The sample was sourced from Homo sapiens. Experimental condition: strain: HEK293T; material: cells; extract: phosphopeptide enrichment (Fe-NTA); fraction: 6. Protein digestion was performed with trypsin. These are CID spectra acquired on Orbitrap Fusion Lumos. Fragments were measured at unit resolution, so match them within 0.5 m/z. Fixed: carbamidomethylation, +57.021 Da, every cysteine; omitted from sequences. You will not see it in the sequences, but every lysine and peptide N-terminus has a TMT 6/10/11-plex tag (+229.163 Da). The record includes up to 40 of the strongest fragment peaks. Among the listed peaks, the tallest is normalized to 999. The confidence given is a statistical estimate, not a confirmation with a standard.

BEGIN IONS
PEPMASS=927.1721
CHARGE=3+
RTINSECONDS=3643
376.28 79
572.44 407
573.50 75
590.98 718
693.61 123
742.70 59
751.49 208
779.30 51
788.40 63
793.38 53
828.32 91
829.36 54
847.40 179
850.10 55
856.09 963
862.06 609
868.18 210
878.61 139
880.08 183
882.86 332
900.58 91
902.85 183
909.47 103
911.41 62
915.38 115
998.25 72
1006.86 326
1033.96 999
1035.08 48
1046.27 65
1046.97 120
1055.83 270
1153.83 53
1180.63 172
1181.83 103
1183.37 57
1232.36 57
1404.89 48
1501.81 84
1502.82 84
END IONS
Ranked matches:
  SPSGPVKS(ph)PPLSPVGTT(ph)PVK [tentative]
  S(ph)PSGPVKSPPLSPVGTT(ph)PVK [speculative]
  SPS(ph)GPVKSPPLSPVGTT(ph)PVK [speculative]
  SPSGPVKS(ph)PPLSPVGT(ph)TPVK [speculative]
Too few site-determining ions to place the modification firmly.
Measured neutral mass: 2778.494 Da
Fragment matches for the first candidate:
m/z 376.28: y1 +K
m/z 572.44: y3 +PV
m/z 911.41: y6 +GTT(ph)
m/z 1404.89: y11
m/z 1501.81: y12 +P
m/z 751.49: y12^2+
m/z 1232.36: y19^2+
m/z 793.38: b11^2+
m/z 1183.37: y19-H3PO4^2+
m/z 1180.63: b8-H3PO4
m/z 590.98: b8-H3PO4^2+
m/z 788.40: b12-H3PO4^2+
m/z 1055.83: b17-H3PO4^2+
m/z 1153.83: b19-H3PO4^2+
m/z 828.32: b12-H2O^2+ or b12-NH3^2+
m/z 573.50: y3 isotope
m/z 1181.83: b8-H3PO4 isotope
m/z 1502.82: y12 isotope